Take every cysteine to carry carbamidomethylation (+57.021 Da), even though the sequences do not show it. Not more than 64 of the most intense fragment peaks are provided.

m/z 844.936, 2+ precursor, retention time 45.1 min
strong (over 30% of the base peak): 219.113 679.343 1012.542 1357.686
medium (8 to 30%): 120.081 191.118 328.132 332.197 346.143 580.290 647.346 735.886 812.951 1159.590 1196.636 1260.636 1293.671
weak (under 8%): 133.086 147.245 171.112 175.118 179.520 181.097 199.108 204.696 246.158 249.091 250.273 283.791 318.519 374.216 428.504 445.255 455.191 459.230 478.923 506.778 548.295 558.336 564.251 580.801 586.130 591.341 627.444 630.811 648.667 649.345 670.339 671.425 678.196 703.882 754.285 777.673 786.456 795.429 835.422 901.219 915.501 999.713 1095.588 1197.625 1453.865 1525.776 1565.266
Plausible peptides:
#1 AFLPTM(ox)PEDLLAQAR, 99%
Modified residues: oxidation on M6
Molecular formula: C75H121N19O23S
Calculated mass: 1687.8603 Da
From protein: E3 ubiquitin-protein ligase RNF213 (RNF213, Q63HN8)
Residues the ladder does not order: A1-F2
Peak labels: imm F at 120.081, PT-CO internal at 171.112, y1 at 175.118, PT-H2O internal at 181.097, a2 at 191.118, PT internal at 199.108, b2 at 219.113, y2 at 246.158, TM(ox) internal at 249.091, PTM(ox)-H2O internal at 328.132, b3 at 332.197, PTM(ox) internal at 346.143, y3 at 374.216, y4 at 445.255, LPTM(ox) internal at 459.230, y9²⁺ at 506.778, y10-CH4SO²⁺ at 548.295, y5 at 558.336, y10²⁺ at 580.290, y11²⁺ at 630.811, y12-CH4SO²⁺ at 647.346, y12-H2O²⁺ at 670.339, y6 at 671.425, y12²⁺ at 679.343, y13²⁺ at 735.886, y7 at 786.456, y8 at 915.501, y9 at 1012.542, y10-CH4SO at 1095.588, y10 at 1159.590, y11-CH4SO at 1196.636, y11 at 1260.636, y12 at 1357.686

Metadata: Sampled organism(s): Homo sapiens. Which fragmentation method? HCD.